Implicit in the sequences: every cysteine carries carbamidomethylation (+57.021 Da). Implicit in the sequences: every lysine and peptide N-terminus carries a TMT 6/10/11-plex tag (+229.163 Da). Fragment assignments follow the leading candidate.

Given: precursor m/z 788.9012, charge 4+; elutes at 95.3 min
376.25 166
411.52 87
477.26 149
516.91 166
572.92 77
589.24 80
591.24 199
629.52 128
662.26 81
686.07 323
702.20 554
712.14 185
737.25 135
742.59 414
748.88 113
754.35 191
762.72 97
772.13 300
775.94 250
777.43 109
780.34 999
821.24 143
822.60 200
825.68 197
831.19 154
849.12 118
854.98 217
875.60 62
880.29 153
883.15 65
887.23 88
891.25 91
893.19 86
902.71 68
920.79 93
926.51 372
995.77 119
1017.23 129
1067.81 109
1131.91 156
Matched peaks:
y1: 376.25
y2: 477.26
y3: 591.24
y4: 662.26
y5: 777.43
y6: 891.25
b5: 821.24
b5²⁺: 411.52
b7²⁺: 516.91
b9²⁺: 629.52
b10²⁺: 686.07
b11²⁺: 742.59
b12²⁺: 822.60
b13²⁺: 902.71
b15²⁺: 1017.23
b16²⁺: 1067.81
b17²⁺: 1131.91
Candidate peptides:
* LEHVLPNPQLLCCDNTQNDANTK	almost certain, 99%
Mods: only the fixed ones
Chemical formula: C127[13C]8H220N36[15N]2O44S2
Theoretical neutral mass: 3151.5796 Da
Precursor error: -1.2 ppm
Bond coverage: 15 of 22
Protein match: SH3-containing GRB2-like protein 3-interacting protein 1 (Sgip1, Q8VD37)
Position in protein: 599-621
Protein's organism: Mus musculus
Observed mass: 3151.576 Da

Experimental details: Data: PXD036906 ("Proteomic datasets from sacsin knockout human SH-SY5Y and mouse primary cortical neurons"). Sample origin: Mus musculus. The digesting enzyme was trypsin. Precursors were fragmented using CID. Fragment tolerance: 0.5 m/z.